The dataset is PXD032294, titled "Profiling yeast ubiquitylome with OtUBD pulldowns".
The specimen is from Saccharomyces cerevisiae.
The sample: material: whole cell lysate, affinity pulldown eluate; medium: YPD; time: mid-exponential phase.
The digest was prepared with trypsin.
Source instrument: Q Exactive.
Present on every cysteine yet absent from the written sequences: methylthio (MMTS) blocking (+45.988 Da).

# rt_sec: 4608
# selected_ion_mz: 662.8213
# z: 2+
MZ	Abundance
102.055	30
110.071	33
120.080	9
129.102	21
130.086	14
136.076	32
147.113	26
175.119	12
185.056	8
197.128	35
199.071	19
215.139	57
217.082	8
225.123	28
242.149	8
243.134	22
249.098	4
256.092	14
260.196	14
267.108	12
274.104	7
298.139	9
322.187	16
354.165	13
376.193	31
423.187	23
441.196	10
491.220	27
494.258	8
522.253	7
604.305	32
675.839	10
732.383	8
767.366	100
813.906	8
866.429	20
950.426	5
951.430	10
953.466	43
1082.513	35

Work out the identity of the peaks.
175.119: y1
376.193: y3
491.220: y4
604.305: y5
767.366: y6
866.429: y7
953.466: y8
1082.513: y9
243.134: b2
225.123: b2-H2O
354.165: b3-H2O
441.196: b4-H2O
102.055: a1
215.139: a2
199.071: internal ES-H2O
217.082: internal ES
136.076: imm(Y)

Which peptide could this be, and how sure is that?
1) ELESVYLDSNR, probability 99%